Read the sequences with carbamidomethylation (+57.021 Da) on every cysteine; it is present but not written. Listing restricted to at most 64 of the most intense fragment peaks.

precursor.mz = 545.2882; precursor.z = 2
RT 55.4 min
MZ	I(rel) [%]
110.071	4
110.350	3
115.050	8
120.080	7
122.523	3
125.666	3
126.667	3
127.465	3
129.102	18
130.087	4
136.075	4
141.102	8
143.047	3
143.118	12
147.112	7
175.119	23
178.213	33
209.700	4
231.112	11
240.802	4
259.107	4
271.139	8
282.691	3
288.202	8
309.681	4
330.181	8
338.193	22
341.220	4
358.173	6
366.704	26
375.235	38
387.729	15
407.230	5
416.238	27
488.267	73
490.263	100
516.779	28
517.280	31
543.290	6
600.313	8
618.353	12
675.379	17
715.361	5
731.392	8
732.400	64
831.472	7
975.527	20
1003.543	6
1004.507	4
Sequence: [Gln->pyro-Glu]-QFVK[GG]DSIR
Assignment confidence: secure, 99%
Runners-up: none in contention
Molecular formula: C48H76N14O15
Calculated monoisotopic mass: 1088.5615 Da
Precursor error: +0.4 ppm
Matched intensity: 47%
Protein: Protein transport protein Sec61 subunit gamma (SEC61G, P60059)
Organism: Homo sapiens
Precursor neutral mass: 1088.562 Da
Fragment assignments: 490.263 (y4) | 732.400 (y5) | 375.235 (y3) | 416.238 (y6(2+)) | 366.704 (y5(2+)) | 175.119 (y1) | 231.112 (a2) | 330.181 (a3) | 288.202 (y2) | 600.313 (b4) | 120.080 (imm F) | 831.472 (y6) | 358.173 (b3) | 407.230 (y6-H2O(2+)) | 259.107 (b2)

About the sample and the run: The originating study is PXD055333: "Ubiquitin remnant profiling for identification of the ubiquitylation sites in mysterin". Taxonomy: Homo sapiens. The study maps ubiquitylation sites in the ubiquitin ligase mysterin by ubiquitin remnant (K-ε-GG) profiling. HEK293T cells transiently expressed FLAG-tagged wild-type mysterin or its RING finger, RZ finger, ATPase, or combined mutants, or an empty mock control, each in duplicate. enzyme=trypsin. The instrument was Orbitrap Fusion Lumos, and the fragmentation method was HCD.